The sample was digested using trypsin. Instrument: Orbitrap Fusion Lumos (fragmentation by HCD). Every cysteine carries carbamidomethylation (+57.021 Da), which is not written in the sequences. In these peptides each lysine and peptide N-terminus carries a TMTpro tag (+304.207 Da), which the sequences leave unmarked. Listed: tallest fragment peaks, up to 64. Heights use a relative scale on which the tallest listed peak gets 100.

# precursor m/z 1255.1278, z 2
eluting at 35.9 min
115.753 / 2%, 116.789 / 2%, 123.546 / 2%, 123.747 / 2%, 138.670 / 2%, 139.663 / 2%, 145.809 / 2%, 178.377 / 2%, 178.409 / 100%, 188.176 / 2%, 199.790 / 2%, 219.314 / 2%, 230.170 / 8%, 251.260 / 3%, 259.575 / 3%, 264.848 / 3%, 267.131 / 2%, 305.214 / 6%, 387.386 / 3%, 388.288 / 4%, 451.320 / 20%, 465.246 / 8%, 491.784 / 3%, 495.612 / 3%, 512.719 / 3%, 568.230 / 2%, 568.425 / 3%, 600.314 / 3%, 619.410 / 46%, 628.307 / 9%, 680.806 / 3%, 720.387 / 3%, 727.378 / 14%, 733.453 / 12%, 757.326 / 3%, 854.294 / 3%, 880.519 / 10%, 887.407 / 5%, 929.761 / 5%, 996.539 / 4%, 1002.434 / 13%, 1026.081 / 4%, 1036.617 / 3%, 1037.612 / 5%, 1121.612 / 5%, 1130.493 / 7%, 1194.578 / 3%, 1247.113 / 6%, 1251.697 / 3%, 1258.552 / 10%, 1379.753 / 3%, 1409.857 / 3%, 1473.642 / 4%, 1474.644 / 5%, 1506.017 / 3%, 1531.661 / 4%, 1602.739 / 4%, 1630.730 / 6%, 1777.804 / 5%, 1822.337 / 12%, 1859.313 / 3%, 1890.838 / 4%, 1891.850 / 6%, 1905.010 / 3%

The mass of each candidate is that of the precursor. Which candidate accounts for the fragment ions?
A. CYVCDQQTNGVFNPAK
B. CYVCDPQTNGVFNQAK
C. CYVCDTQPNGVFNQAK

Answer: A

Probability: 99%
Annotation:
* 305.21 = tag ion
* 451.32 = y1
* 465.25 = b1
* 600.31 = a2
* 619.41 = y3
* 628.31 = b2
* 727.38 = b3
* 733.45 = y4
* 880.52 = y5
* 887.41 = b4
* 1002.43 = b5
* 1036.62 = y7
* 1130.49 = b6
* 1251.70 = y9
* 1258.55 = b7
* 1379.75 = y10
* 1473.64 = b9
* 1474.64 = b9+i
* 1890.84 = b13
* 1891.85 = b13+i